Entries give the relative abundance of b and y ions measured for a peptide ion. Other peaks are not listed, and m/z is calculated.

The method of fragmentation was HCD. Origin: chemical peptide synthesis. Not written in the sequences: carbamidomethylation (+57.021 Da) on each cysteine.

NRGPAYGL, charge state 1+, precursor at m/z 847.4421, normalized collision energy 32
* 132.10 -> 12 y(1)
* 271.15 -> 100 b(2)
* 328.17 -> 47 b(3)
* 352.19 -> 18 y(3)
* 520.28 -> 40 y(5)
* 577.30 -> 51 y(6)
* 733.40 -> 24 y(7)

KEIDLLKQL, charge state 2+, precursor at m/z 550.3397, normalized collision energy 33
* 132.10 -> 12 y(1)
* 258.14 -> 23 b(2)
* 260.16 -> 50 y(2)
* 371.23 -> 46 b(3)
* 388.26 -> 63 y(3)
* 420.76 -> 8 b(7)++
* 484.79 -> 44 b(8)++
* 486.26 -> 40 b(4)
* 501.34 -> 17 y(4)
* 599.34 -> 54 b(5)
* 614.42 -> 10 y(5)
* 712.42 -> 100 b(6)
* 729.45 -> 25 y(6)
* 840.52 -> 60 b(7)
* 842.53 -> 21 y(7)
* 968.58 -> 2 b(8)
* 971.58 -> 15 y(8)

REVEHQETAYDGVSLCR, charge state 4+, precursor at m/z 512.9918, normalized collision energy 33
* 175.12 -> 8 y(1)
* 268.14 -> 4 y(4)++
* 326.16 -> 2 b(5)++
* 335.15 -> 22 y(2)
* 385.22 -> 1 b(3)
* 390.19 -> 13 b(6)++
* 448.23 -> 16 y(3)
* 454.71 -> 18 b(7)++
* 505.24 -> 26 b(8)++
* 514.26 -> 7 b(4)
* 535.27 -> 100 y(4)
* 540.76 -> 38 b(9)++
* 622.29 -> 9 b(10)++
* 634.33 -> 5 y(5)
* 651.32 -> 14 b(5)
* 679.80 -> 15 b(11)++
* 691.36 -> 6 y(6)
* 699.82 -> 4 y(12)++
* 708.31 -> 24 b(12)++
* 779.38 -> 5 b(6)
* 806.38 -> 4 y(7)
* 908.42 -> 4 b(7)
* 1009.47 -> 1 b(8)
* 1080.51 -> 2 b(9)

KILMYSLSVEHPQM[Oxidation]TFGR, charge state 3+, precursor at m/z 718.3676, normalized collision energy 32
* 175.12 -> 35 y(1)
* 232.14 -> 13 y(2)
* 242.19 -> 35 b(2)
* 355.27 -> 23 b(3)
* 379.21 -> 16 y(3)
* 426.71 -> 35 y(7)++
* 480.26 -> 13 y(4)
* 486.31 -> 13 b(4)
* 495.23 -> 19 y(8)++
* 609.29 -> 13 y(10)++
* 627.29 -> 13 y(5)
* 649.37 -> 6 b(5)
* 651.35 -> 13 b(11)++
* 652.81 -> 23 y(11)++
* 709.35 -> 26 y(12)++
* 752.86 -> 32 y(13)++
* 755.35 -> 10 y(6)
* 834.40 -> 45 y(14)++
* 837.42 -> 6 b(14)++
* 852.40 -> 100 y(7)
* 899.92 -> 23 y(15)++
* 936.52 -> 6 b(8)
* 956.46 -> 35 y(16)++
* 989.46 -> 35 y(8)
* 1013.00 -> 10 y(17)++
* 1118.50 -> 19 y(9)
* 1164.63 -> 13 b(10)
* 1217.57 -> 10 y(10)
* 1301.69 -> 6 b(11)
* 1304.61 -> 19 y(11)
* 1504.72 -> 3 y(13)

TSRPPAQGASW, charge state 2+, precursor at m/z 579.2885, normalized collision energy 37
* 189.09 -> 3 b(2)
* 205.10 -> 100 y(1)
* 270.15 -> 2 b(5)++
* 292.13 -> 97 y(2)
* 305.67 -> 3 b(6)++
* 345.19 -> 48 b(3)
* 369.70 -> 10 b(7)++
* 398.21 -> 22 b(8)++
* 433.73 -> 8 b(9)++
* 442.24 -> 4 b(4)
* 477.24 -> 5 b(10)++
* 539.29 -> 4 b(5)
* 548.25 -> 1 y(5)
* 610.33 -> 32 b(6)
* 716.34 -> 3 y(7)
* 738.39 -> 34 b(7)
* 795.41 -> 51 b(8)
* 813.39 -> 13 y(8)
* 866.45 -> 57 b(9)
* 953.48 -> 35 b(10)
* 969.49 -> 5 y(9)
* 1056.52 -> 2 y(10)

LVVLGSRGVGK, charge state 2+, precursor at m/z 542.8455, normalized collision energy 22
* 147.11 -> 5 y(1)
* 204.13 -> 12 y(2)
* 213.16 -> 55 b(2)
* 312.23 -> 40 b(3)
* 360.22 -> 3 y(4)
* 387.24 -> 9 y(8)++
* 425.31 -> 10 b(4)
* 436.77 -> 100 y(9)++
* 482.33 -> 1 b(5)
* 486.30 -> 16 y(10)++
* 516.33 -> 2 y(5)
* 603.36 -> 6 y(6)
* 660.38 -> 50 y(7)
* 725.47 -> 2 b(7)
* 773.46 -> 32 y(8)
* 782.49 -> 1 b(8)
* 872.53 -> 40 y(9)
* 881.56 -> 10 b(9)

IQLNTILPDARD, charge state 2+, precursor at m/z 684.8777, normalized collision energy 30
* 242.15 -> 100 b(2)
* 290.15 -> 2 y(2)
* 355.23 -> 18 b(3)
* 361.18 -> 55 y(3)
* 469.28 -> 4 b(4)
* 476.21 -> 4 y(4)
* 570.32 -> 9 b(5)
* 573.26 -> 76 y(5)
* 683.41 -> 6 b(6)
* 686.35 -> 64 y(6)
* 799.43 -> 35 y(7)
* 900.48 -> 31 y(8)
* 1014.52 -> 50 y(9)
* 1127.61 -> 76 y(10)
* 1255.66 -> 1 y(11)

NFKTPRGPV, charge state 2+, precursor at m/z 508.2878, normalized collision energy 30
* 118.09 -> 5 y(1)
* 215.14 -> 5 y(2)
* 262.12 -> 20 b(2)
* 377.73 -> 39 y(7)++
* 390.21 -> 5 b(3)
* 449.75 -> 5 b(8)++
* 451.27 -> 27 y(8)++
* 491.26 -> 24 b(4)
* 525.31 -> 61 y(5)
* 626.36 -> 100 y(6)
* 754.46 -> 80 y(7)
* 898.49 -> 2 b(8)

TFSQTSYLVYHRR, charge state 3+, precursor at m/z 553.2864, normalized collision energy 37
* 175.12 -> 24 y(1)
* 249.12 -> 11 b(2)
* 365.71 -> 2 y(5)++
* 422.25 -> 5 y(6)++
* 503.78 -> 2 y(7)++
* 547.30 -> 13 y(8)++
* 597.82 -> 24 y(9)++
* 631.34 -> 6 y(4)
* 661.85 -> 15 y(10)++
* 705.37 -> 100 y(11)++
* 730.41 -> 2 y(5)
* 778.90 -> 9 y(12)++
* 843.49 -> 2 y(6)

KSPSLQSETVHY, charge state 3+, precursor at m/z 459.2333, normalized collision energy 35
* 157.10 -> 5 b(3)++
* 182.08 -> 33 y(1)
* 216.13 -> 7 b(2)
* 260.13 -> 2 y(4)++
* 313.19 -> 3 b(3)
* 319.14 -> 100 y(2)
* 321.18 -> 2 b(6)++
* 400.22 -> 44 b(4)
* 418.21 -> 17 y(3)
* 513.30 -> 26 b(5)
* 519.26 -> 22 y(4)
* 641.36 -> 5 b(6)
* 648.30 -> 9 y(5)
* 728.39 -> 2 b(7)
* 735.33 -> 30 y(6)
* 863.39 -> 2 y(7)

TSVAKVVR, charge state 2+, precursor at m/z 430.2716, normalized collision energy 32
* 175.12 -> 21 y(1)
* 189.09 -> 25 b(2)
* 251.18 -> 4 y(4)++
* 274.19 -> 6 y(2)
* 286.70 -> 11 y(5)++
* 288.16 -> 5 b(3)
* 336.23 -> 16 y(6)++
* 359.19 -> 1 b(4)
* 373.26 -> 25 y(3)
* 379.75 -> 20 y(7)++
* 501.35 -> 38 y(4)
* 572.39 -> 100 y(5)
* 671.46 -> 36 y(6)
* 758.49 -> 11 y(7)

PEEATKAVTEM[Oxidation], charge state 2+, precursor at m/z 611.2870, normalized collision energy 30
* 166.05 -> 100 y(1)
* 227.10 -> 100 b(2)
* 295.10 -> 29 y(2)
* 356.15 -> 55 b(3)
* 396.14 -> 42 y(3)
* 694.34 -> 22 y(6)
* 795.39 -> 26 y(7)
* 826.43 -> 48 b(8)
* 866.43 -> 40 y(8)
* 995.47 -> 87 y(9)
* 1056.52 -> 28 b(10)
* 1124.51 -> 32 y(10)

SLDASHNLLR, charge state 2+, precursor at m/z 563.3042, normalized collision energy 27
* 175.12 -> 21 y(1)
* 201.12 -> 54 b(2)
* 288.20 -> 9 y(2)
* 316.15 -> 48 b(3)
* 326.70 -> 10 y(5)++
* 370.21 -> 13 y(6)++
* 387.19 -> 11 b(4)
* 401.29 -> 9 y(3)
* 405.73 -> 40 y(7)++
* 463.25 -> 100 y(8)++
* 474.22 -> 5 b(5)
* 515.33 -> 27 y(4)
* 519.79 -> 22 y(9)++
* 611.28 -> 6 b(6)
* 652.39 -> 42 y(5)
* 725.32 -> 5 b(7)
* 739.42 -> 53 y(6)
* 810.46 -> 32 y(7)
* 838.41 -> 8 b(8)
* 925.48 -> 94 y(8)
* 951.49 -> 9 b(9)